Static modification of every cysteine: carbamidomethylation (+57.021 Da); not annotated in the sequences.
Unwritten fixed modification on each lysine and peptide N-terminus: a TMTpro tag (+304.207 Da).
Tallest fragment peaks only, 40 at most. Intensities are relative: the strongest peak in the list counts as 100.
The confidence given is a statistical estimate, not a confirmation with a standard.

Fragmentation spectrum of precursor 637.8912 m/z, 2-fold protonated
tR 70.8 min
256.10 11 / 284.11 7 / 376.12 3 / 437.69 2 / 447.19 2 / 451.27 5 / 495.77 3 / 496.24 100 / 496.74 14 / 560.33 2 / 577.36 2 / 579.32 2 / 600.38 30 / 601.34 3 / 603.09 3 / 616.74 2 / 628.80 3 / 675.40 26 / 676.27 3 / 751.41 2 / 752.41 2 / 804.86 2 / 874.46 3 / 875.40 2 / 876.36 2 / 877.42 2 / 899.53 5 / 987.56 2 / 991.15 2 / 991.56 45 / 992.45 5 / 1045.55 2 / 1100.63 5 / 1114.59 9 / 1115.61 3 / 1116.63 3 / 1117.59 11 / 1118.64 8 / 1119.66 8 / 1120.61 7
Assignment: AALDAQLLR - 99%
Modified residues: only the fixed ones
Molecular formula: C50[13C]7H100N14[15N]2O16
Calculated mass: 1273.7679 Da
Explained intensity: 25%
Cleavages seen: 7 of 8
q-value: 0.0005
Observed mass: 1273.768 Da
Peak labels: 600.38 y5, 675.40 b4, 1100.63 b8, 899.53 y8, 601.34 y5 isotope, 628.80 parent-H2O++, 376.12 b1, 676.27 b4 isotope, 874.46 b6, 560.33 b3, 987.56 b7, 447.19 b2, 875.40 b6 isotope

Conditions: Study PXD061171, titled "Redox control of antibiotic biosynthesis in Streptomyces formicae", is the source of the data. The sample was taken from Streptomyces formicae. Sample conditions: material: whole-cell biomass; medium: SFM agar; time: 5 days growth. Enzyme used for proteolysis: trypsin. Spectra were acquired by CID fragmentation; the instrument was Orbitrap Eclipse. Fragment m/z values are accurate only to about 0.5.